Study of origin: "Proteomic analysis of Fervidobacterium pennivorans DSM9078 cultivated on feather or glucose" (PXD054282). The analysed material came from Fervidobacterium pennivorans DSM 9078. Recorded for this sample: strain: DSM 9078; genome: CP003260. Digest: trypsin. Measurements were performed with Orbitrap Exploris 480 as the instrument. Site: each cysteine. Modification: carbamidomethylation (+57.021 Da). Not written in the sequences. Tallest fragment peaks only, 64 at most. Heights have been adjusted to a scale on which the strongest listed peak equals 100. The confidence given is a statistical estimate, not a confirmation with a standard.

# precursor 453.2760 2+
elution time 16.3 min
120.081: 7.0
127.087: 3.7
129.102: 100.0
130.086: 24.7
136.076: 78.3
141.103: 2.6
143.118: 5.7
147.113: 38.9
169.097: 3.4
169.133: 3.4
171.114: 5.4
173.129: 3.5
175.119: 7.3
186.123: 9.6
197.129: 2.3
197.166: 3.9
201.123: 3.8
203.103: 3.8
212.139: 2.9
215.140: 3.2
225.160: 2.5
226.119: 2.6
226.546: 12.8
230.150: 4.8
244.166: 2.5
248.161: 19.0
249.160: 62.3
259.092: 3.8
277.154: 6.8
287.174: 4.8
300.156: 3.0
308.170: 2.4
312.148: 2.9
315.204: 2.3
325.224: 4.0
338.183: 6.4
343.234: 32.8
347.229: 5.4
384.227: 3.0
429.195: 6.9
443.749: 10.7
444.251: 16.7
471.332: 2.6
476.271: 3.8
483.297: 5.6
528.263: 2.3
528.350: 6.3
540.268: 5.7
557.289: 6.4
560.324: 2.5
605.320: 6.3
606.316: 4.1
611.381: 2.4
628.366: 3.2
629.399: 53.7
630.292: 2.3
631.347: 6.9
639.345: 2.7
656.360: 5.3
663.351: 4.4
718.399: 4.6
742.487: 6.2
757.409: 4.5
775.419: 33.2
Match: YITGKPVK
Certainty: secure
Elemental formula: C43H72N10O11
Monoisotopic mass: 904.5382 Da
Intensity explained: 62%
Protein's organism: Fervidobacterium pennivorans
Observed mass: 904.537 Da
Stretches of unproven order: P6-V7
Assigned peaks:
129.10 → y1-H2O
130.09 → y1-NH3
136.08 → Y immonium
147.11 → y1
169.13 → internal-PV-CO
197.13 → internal-PV
215.14 → internal-IT
249.16 → a2
277.15 → b2
287.17 → internal-TGK
315.20 → y6^2
325.22 → y3-H2O
343.23 → y3
384.23 → internal-TGKP
471.33 → y4
528.35 → y5
611.38 → y6-H2O
629.40 → y6
742.49 → y7
Further peaks fit a co-eluting peptide: KGIEEVTK/2 at m/z 452.26, with b2 186.12, y2 248.16, y3 347.23, y4 476.27, b6 656.36, y6 718.40, b7 757.41, y7 775.42